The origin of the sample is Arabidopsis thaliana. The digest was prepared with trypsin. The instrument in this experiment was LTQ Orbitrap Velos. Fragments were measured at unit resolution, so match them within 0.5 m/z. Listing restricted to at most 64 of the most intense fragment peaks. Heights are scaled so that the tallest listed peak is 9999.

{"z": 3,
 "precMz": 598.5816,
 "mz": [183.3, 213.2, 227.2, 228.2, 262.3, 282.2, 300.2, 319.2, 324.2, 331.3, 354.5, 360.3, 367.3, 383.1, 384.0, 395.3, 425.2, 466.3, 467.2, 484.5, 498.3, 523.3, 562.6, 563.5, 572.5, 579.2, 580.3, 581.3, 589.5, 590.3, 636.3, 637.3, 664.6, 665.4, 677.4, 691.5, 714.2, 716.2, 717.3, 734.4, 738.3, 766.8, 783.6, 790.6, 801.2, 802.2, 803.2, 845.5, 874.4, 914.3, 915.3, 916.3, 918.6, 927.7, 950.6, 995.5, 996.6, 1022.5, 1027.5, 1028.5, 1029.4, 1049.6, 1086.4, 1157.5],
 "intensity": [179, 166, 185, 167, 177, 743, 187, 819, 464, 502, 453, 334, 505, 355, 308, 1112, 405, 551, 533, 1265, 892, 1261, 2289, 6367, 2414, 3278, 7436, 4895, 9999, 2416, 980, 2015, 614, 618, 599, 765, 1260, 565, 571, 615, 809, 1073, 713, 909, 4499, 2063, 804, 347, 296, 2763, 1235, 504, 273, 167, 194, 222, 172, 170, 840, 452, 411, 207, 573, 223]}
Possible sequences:
* (+27.99)-FSSC(+57.02)GGGGGSFGAGGGFGSR | unlikely
* FSSC(+57.02)GGGGGS(+27.99)FGAGGGFGSR | unlikely
Neutral mass: 1792.723 Da
Fragment matches, assuming the first: y6 580.3 | b13^2 579.2 | y7 637.3 | y5 523.3 | b18^2 or y18^2 766.8 | b15^2 636.3 | y3 319.2 | b8 738.3 | b12 1086.4 | y4 466.3 | y9^2 383.1 | b13 1157.5